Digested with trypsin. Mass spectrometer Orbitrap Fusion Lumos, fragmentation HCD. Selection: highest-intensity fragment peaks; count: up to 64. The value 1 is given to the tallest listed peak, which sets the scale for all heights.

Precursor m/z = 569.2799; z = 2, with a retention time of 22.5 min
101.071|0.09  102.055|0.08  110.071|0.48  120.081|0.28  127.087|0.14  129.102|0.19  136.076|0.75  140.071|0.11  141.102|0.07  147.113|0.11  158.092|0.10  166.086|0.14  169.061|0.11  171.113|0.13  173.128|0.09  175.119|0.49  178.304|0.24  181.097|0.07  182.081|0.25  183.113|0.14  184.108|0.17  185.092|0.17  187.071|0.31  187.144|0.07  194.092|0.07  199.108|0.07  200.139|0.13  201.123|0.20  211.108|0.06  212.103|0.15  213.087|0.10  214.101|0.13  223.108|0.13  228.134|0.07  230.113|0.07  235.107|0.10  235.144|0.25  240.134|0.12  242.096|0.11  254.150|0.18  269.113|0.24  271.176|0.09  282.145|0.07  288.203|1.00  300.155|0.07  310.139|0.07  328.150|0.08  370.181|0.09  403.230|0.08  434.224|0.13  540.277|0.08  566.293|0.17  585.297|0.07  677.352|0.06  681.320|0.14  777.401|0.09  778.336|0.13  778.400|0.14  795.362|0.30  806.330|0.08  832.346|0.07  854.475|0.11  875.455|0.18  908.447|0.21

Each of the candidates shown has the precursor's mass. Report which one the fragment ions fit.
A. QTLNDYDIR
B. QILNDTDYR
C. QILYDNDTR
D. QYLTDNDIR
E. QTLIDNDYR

Pick A, QTLNDYDIR.

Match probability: 0.99
Fragment matches: a1 (101.071), Imm-Y (136.076), y1-NH3 (158.092), y1 (175.119), b2-H2O (212.103), b2-NH3 (213.087), b2 (230.113), y2-NH3 (271.176), y2 (288.203), y3 (403.230), y4 (566.293), y5 (681.320), y6-NH3 (778.336), y6 (795.362), b7-H2O (832.346), y7 (908.447)